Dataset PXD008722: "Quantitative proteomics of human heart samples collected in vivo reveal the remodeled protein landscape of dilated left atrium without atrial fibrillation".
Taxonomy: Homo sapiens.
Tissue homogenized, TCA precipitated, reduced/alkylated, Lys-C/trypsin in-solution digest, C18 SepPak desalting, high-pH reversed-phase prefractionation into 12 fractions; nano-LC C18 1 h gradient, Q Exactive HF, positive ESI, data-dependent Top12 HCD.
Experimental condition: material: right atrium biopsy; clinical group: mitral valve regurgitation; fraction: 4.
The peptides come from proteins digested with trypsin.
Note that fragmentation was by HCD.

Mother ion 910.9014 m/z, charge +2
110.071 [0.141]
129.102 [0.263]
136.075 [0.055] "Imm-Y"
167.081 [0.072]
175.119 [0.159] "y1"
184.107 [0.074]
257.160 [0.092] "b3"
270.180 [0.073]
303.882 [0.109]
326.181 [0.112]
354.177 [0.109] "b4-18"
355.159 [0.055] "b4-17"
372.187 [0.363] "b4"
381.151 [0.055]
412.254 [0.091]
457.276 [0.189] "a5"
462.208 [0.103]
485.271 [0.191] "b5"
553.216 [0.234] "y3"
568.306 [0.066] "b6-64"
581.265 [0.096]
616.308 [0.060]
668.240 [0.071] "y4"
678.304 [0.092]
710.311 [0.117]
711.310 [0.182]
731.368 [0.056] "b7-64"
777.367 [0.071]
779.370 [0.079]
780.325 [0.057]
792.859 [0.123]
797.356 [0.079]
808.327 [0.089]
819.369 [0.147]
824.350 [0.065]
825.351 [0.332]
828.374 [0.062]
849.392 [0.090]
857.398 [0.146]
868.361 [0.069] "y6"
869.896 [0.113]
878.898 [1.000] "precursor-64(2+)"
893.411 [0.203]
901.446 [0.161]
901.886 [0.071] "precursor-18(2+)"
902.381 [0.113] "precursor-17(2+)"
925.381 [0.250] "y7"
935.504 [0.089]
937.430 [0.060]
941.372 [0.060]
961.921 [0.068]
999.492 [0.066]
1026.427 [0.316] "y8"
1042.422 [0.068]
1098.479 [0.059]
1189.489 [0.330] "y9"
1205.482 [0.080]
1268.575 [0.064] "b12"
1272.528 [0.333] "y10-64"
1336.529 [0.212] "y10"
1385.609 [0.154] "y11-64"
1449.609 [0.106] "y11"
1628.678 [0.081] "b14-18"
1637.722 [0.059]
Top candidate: KGADIM[+15.9949]YTGTVDC[+57.0215]W[+31.9898]R, probability 0.90
Theoretical neutral mass: 1819.7869 Da
Error: +0.7 ppm
Intensity explained: 54%
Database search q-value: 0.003
Observed mass: 1819.788 Da